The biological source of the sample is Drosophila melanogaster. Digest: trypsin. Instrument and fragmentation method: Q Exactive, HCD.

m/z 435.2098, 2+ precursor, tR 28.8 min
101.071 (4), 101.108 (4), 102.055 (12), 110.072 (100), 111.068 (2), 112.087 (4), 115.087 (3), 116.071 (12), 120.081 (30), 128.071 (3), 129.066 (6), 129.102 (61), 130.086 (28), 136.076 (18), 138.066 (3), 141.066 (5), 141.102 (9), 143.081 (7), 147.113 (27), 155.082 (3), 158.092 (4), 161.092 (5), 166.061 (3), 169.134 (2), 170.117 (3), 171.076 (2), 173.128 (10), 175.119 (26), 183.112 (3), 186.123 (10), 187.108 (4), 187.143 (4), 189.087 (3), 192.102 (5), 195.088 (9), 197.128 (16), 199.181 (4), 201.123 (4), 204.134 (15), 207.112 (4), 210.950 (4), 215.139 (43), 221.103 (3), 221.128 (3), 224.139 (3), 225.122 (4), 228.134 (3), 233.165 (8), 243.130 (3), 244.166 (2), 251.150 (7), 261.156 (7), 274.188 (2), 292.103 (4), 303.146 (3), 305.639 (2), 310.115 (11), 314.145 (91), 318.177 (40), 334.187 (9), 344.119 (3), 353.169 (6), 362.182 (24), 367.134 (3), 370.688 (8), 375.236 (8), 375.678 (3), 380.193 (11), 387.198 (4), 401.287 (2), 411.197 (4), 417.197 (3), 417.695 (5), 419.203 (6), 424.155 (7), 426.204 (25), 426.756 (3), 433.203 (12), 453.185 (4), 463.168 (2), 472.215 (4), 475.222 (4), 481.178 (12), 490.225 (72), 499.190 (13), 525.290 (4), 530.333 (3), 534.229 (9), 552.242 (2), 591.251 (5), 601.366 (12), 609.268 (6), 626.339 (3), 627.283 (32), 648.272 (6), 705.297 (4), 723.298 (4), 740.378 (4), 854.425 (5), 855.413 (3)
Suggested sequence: ELHGDGGGK (prob. 0.99)
Mods: none
Formula: C35H56N12O14
Theoretical neutral mass: 868.4039 Da
Precursor mass error: +1.3 ppm
Explained intensity: 65%
Organism: Drosophila melanogaster
Measured neutral mass: 868.405 Da
Peptide ends: one end was not made by the enzyme
Order not fixed by the main ion series: none
Matched peaks:
m/z 110.072: immonium H
m/z 314.145: y7²⁺
m/z 490.225: y6
m/z 129.102: y1-H2O
m/z 215.139: a2
m/z 318.177: y4
m/z 627.283: y7
m/z 130.086: y1-NH3
m/z 147.113: y1
m/z 426.204: parent-H2O²⁺
m/z 362.182: b3-H2O
m/z 204.134: y2
m/z 102.055: a1
m/z 433.203: y5
m/z 310.115: internal HGD
m/z 380.193: b3
m/z 186.123: y2-H2O
m/z 195.088: internal HG
m/z 534.229: b5-H2O
m/z 370.688: y8²⁺
m/z 251.150: internal LH
m/z 261.156: y3
m/z 609.268: b6
m/z 419.203: b4-H2O
m/z 648.272: b7-H2O
m/z 591.251: b6-H2O
m/z 705.297: b8-H2O
m/z 225.122: b2-H2O
m/z 187.108: y2-NH3
m/z 101.108: immonium K
m/z 472.215: y6-H2O
m/z 367.134: internal HGDG
m/z 552.242: b5